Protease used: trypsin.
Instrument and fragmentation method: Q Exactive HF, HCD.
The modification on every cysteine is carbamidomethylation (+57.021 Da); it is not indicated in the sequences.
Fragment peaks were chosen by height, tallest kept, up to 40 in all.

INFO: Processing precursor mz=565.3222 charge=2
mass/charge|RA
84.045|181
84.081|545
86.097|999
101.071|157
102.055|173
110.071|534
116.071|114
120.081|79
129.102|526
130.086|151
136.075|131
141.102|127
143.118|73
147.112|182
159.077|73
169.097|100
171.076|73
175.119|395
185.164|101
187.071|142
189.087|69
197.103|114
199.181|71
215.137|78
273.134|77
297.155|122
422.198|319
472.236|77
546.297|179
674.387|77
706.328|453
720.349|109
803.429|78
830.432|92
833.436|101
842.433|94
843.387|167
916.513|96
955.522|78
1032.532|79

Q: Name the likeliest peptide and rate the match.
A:
- GRLEESVALR (99%)

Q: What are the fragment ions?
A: 84.05: imm. E-H2O | 86.10: imm. L/I | 102.06: imm. E | 175.12: y1 | 197.10: b2-NH3 | 674.39: y6 | 803.43: y7 | 842.43: b8 | 916.51: y8 | 955.52: b9

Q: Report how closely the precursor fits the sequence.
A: Theory gives m/z 565.3198; the error is then +4.2 ppm.

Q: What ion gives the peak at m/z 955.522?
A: The signal at m/z 955.522 corresponds to b9, namely the first 9 residues (GRLEESVAL), charge 1+.

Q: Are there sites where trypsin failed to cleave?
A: The enzyme failed to cut after R2, giving a count of 1.